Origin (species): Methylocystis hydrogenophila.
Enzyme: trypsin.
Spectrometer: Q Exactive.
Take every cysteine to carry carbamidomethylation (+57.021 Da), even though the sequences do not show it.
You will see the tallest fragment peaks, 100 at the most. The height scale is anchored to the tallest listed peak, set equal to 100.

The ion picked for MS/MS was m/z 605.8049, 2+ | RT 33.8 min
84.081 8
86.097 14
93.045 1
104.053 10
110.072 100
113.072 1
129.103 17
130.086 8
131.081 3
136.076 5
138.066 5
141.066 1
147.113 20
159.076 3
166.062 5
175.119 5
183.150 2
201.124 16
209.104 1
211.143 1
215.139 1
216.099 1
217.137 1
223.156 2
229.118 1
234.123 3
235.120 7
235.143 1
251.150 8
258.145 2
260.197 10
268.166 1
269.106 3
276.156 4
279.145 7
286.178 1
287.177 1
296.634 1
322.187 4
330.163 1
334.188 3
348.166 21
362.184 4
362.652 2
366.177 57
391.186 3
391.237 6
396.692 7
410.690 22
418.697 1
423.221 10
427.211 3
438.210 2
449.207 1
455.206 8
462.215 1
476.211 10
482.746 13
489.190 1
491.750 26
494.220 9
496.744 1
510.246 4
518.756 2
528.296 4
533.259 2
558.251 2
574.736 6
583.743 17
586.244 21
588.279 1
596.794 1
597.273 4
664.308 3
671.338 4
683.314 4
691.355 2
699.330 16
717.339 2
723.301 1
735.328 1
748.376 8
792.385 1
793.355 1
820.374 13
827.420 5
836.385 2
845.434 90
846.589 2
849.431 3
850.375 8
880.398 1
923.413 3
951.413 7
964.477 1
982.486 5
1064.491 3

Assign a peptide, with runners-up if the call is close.
DIHPGYHMIK
Estimated confidence: 99%

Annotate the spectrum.
84.08 → Imm-K-NH3
86.10 → Imm-L/I
104.05 → Imm-M
110.07 → Imm-H
129.10 → y(1)-H2O
130.09 → y(1)-NH3
136.08 → Imm-Y
147.11 → y(1)
201.12 → a(2)
223.16 → int(IH-CO)
229.12 → b(2)
235.12 → int(HP)
251.15 → int(IH)
260.20 → y(2)
269.11 → int(HM)
348.17 → b(3)-H2O
366.18 → b(3)
391.24 → y(3)
410.69 → b(7)^2+
423.22 → y(7)^2+
455.21 → int(HPGY)
476.21 → b(8)^2+
489.19 → int(GYHM)
491.75 → y(8)^2+
528.30 → y(4)
586.24 → int(PGYHM)
596.79 → parent-H2O^2+
683.31 → b(6)
691.36 → y(5)
699.33 → int(PGYHMI)
748.38 → y(6)
820.37 → b(7)
845.43 → y(7)
923.41 → a(8)
951.41 → b(8)
982.49 → y(8)
1064.49 → b(9)

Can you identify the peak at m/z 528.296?
Assignment for m/z 528.296: y(4), i.e. the last 4 residues (HMIK), charge 1+.

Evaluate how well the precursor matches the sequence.
The calculated m/z equals 605.8055; accordingly, the error equals -1.0 ppm.